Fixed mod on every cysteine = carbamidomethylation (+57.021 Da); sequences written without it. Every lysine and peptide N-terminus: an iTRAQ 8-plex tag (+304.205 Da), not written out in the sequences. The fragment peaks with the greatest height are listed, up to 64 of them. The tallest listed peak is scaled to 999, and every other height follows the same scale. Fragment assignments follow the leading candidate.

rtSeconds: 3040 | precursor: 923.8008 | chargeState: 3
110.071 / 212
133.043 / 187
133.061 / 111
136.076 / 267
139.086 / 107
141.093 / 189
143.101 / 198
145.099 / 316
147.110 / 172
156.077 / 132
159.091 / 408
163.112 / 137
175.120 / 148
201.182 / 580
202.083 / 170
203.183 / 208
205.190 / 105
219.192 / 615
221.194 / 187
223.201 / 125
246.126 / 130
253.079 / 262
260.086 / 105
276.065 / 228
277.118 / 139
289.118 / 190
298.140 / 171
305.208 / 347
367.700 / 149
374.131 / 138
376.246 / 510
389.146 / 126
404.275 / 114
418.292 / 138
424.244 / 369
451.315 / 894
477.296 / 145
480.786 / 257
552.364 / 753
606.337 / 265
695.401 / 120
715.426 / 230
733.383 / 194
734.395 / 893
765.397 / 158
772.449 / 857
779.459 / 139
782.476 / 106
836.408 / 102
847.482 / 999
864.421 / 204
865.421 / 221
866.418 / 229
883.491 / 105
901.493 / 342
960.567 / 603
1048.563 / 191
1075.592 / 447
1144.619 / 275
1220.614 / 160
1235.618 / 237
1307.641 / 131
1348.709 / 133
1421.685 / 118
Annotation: 847.48 b5, 451.32 y1, 734.40 b4, 772.45 y4, 552.36 y2, 960.57 b6, 376.25 b1, 1075.59 b7, 901.49 y5, 136.08 imm(Y), 606.34 b3, 1235.62 b8, 715.43 y3, 276.07 int. DC, 1048.56 y6, 133.04 imm(C(cam)), 202.08 int. NS, 1220.61 y8, 477.30 b2, 277.12 int. FE, 374.13 int. NSGD, 1348.71 b9, 1307.64 y9, 389.15 int. IDC, 1421.69 y10, 883.49 y5-H2O, 260.09 int. SGD
Peptide matches: {"ATEQLIDCINSGDFEGYTK": "high, 99%"}
PTMs: only the fixed ones | Calculated monoisotopic mass: 2768.3788 Da | Error: +0.6 ppm | Explained intensity: 54% | Backbone bonds with an ion: 17 of 18 | Protein match: CaMKII isoform E (C7M84_002155, A0A423TRR1) | Species: Penaeus vannamei

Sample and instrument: Taxonomy: Penaeus vannamei. Sample conditions: material: hepatopancreas; treatment: white spot syndrome virus infection; time: 12 h post infection. Proteins were cut into peptides with trypsin. MS instrument: Q Exactive HF.